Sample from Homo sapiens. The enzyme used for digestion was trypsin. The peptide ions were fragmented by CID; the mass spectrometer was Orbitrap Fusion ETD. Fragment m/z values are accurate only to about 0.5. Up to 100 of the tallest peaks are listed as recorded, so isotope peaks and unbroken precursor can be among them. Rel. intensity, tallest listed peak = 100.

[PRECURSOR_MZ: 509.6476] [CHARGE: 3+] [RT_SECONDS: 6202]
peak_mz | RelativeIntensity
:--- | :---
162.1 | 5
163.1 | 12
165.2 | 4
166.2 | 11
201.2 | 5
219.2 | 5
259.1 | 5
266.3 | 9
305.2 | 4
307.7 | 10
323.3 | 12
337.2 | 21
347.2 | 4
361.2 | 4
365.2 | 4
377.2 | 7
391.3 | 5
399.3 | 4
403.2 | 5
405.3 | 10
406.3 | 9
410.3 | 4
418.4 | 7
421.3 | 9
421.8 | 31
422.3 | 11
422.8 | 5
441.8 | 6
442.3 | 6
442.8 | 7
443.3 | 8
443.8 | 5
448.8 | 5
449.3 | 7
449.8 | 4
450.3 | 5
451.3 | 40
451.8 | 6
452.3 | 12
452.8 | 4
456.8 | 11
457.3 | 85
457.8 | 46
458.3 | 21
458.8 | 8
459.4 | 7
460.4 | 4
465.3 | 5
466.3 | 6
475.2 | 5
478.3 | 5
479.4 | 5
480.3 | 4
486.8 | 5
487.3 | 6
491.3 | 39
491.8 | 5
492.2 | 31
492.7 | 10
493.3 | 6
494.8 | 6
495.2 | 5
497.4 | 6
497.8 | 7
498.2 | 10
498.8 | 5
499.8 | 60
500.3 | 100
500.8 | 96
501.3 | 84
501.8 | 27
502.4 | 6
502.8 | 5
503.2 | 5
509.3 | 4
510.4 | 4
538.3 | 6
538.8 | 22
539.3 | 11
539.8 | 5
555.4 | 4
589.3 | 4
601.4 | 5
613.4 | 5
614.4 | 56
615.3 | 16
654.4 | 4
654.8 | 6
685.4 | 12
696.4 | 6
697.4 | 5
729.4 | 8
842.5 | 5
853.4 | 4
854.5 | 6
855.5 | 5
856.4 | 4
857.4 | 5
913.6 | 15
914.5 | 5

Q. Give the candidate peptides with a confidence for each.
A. [iTRAQ8plex]-LPVDIAYK[iTRAQ8plex]
P(correct): 99%

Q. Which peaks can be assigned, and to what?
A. 451.3: y1, 685.4: y3, 555.4: y7^2, 418.4: b1, 729.4: b4, 842.5: b5, 421.8: b5^2, 538.8: b7^2, 497.4: b2-H2O, 307.7: y2^2 or b3^2, 457.3: y5^2 or b6^2, 614.4: y2 or b3, 913.6: y5 or b6

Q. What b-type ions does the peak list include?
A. b1, b4, b5 and b7.

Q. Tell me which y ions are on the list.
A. y1, y3 and y7.

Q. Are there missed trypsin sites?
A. Count: 0.